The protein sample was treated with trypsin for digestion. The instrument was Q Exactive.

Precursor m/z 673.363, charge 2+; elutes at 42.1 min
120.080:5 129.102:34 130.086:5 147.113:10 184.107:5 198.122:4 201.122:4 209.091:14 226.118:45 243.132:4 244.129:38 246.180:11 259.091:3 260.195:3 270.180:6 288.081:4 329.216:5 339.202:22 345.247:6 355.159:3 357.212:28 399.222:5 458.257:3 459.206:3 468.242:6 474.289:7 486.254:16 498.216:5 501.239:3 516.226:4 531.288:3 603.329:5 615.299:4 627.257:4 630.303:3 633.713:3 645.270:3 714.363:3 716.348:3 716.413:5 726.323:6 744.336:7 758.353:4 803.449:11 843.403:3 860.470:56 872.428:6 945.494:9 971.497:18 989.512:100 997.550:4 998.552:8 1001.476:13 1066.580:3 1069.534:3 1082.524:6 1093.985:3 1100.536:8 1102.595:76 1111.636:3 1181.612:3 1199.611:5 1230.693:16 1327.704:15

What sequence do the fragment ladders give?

The precursor sits at m/z 673.363 with charge 2+, so the neutral mass is 1344.711 Da.

Here is the y series, read from the C-terminus and starting from water plus a proton (19.018):
y1 147.113: +128.095 = K
y2 246.180: +99.067 = V
y3 345.247: +99.067 = V
y4 474.289: +129.042 = E
y5 603.329: +129.040 = E
y6 716.413: +113.084 = L/I
y7 803.449: +87.036 = S
y8 860.470: +57.021 = G
y9 989.512: +129.042 = E
y10 1102.595: +113.083 = L/I
y11 1230.693: +128.098 = K
Going from the last y ion to the whole peptide (MH+): 115.03 = D

b ladder, read from the N-terminal end, beginning with a proton (1.007):
b2 244.129: +243.122 = a gap, perhaps D + K, or R + S
b3 357.212: +113.083 = L/I
b4 486.254: +129.042 = E
b6 630.303: +144.049 = a gap, perhaps G + S
b8 872.428: +242.125 = a gap, perhaps E + L/I, or K + N
b9 1001.476: +129.048 = E
b10 1100.536: +99.060 = V
b11 1199.611: +99.075 = V
Last b ion to whole peptide (MH+, less water): 128.10 = K

Sequence matched: DKIEGSLEEVVK (theoretical mass 1344.714 Da). Caveat: nothing in these steps tells L from I.

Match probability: 0.99
Labelled peaks: 129.102 = y1-H2O | 130.086 = y1-NH3 | 147.113 = y1 | 201.122 = internal SL | 226.118 = b2-H2O | 243.132 = internal IE | 244.129 = b2 | 246.180 = y2 | 259.091 = internal EE | 329.216 = a3 | 339.202 = b3-H2O | 345.247 = y3 | 357.212 = b3 | 458.257 = a4 | 459.206 = internal SLEE | 468.242 = b4-H2O | 474.289 = y4 | 486.254 = b4 | 501.239 = b9^2+ | 603.329 = y5 | 630.303 = b6 | 716.413 = y6 | 803.449 = y7 | 860.470 = y8 | 872.428 = b8 | 971.497 = y9-H2O | 989.512 = y9 | 1001.476 = b9 | 1082.524 = b10-H2O | 1100.536 = b10 | 1102.595 = y10 | 1181.612 = b11-H2O | 1199.611 = b11 | 1230.693 = y11